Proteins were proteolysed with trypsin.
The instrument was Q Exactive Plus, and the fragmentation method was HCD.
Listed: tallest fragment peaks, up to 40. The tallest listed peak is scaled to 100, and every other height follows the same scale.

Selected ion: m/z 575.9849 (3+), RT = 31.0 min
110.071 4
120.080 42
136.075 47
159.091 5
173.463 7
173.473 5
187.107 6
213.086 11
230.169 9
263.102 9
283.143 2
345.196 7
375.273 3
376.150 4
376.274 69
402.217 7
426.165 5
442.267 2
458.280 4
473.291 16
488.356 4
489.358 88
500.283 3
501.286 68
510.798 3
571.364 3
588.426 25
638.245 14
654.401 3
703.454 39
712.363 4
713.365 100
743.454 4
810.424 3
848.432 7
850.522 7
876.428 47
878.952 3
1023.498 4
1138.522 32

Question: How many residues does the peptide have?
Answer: It contains 11 residues.

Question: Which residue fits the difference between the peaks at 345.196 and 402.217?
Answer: Gap: 57.021 | Match: glycine (G) | Residue mass: 57.021

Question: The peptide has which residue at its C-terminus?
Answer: Lysine [K].

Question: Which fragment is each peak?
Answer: y1+ +K[TMT6plex] at 376.274 | y2+ +I at 489.358 | y3+ +V at 588.426 | y4+ +D at 703.454 | y5+ +F at 850.522 | b1+ +[TMT6plex]-D at 345.196 | b2+ +G at 402.217 | b3+ +V at 501.286 | b5+ +PD at 713.365 | b6+ +Y at 876.428 | b7+ +F at 1023.498 | b8+ +D at 1138.522 | a3+ at 473.291 | a6+ at 848.432 | int. PD at 213.086 | int. FD at 263.102 | int. PDY at 376.150 | int. DYF at 426.165 | int. PDYFD at 638.245 | imm. F at 120.080 | imm. Y at 136.075 | tag ion at 230.169

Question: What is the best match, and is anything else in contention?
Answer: [TMT6plex]-DGVPDYFDVIK[TMT6plex] [0.99]

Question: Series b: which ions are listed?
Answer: b1, b2, b3, b5, b6, b7 and b8.

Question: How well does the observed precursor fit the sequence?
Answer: The computed m/z is 575.9870; the error is therefore -3.6 ppm.

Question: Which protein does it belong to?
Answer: Bromo domain-containing protein (CTHT_0038800, G0S8N9, Chaetomium thermophilum), residues 356 to 366.